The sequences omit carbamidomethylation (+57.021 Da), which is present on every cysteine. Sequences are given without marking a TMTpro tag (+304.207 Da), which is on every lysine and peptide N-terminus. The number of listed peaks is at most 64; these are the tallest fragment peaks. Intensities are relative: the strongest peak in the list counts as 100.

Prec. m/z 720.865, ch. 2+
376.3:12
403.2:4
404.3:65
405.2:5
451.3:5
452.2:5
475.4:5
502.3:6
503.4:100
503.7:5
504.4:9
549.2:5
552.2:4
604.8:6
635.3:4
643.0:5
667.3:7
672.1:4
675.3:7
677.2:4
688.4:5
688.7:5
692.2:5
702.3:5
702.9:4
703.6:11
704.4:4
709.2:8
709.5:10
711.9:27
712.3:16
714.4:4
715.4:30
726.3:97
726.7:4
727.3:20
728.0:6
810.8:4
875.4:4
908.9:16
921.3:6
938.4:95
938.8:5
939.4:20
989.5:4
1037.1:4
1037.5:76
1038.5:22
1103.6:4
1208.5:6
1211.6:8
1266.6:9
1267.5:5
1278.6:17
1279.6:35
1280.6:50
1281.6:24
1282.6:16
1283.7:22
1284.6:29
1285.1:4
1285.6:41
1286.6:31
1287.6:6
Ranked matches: {"VVPDCNNYR": "99%"}
PTMs: only the fixed ones
Molecular formula: C55[13C]7H98N16[15N]2O19S
Backbone bonds with an ion: 7 of 8
Protein's organism: Macaca mulatta
Neutral mass: 1439.715 Da
Order not shown by the fragments: P3-D4
Peak assignments: 452.2 y3 | 726.3 y5 | 938.4 y7 | 1037.5 y8 | 404.3 b1 | 503.4 b2 | 715.4 b4 | 875.4 b5 | 989.5 b6 | 1103.6 b7 | 1266.6 b8 | 549.2 y4-NH3 | 709.2 y5-NH3 | 921.3 y7-NH3 | 376.3 a1 | 475.4 a2 | 711.9 precursor-H2O^2+ | 405.2 b1 M+1 | 1038.5 y8 M+1 | 1267.5 b8 M+1

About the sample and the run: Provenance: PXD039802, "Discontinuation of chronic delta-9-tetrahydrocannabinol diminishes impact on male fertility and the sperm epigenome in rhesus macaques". The sample under study is from Macaca mulatta. Digestion enzyme: trypsin. Spectra from Orbitrap Fusion. Expect fragment mass errors of up to 0.5 m/z.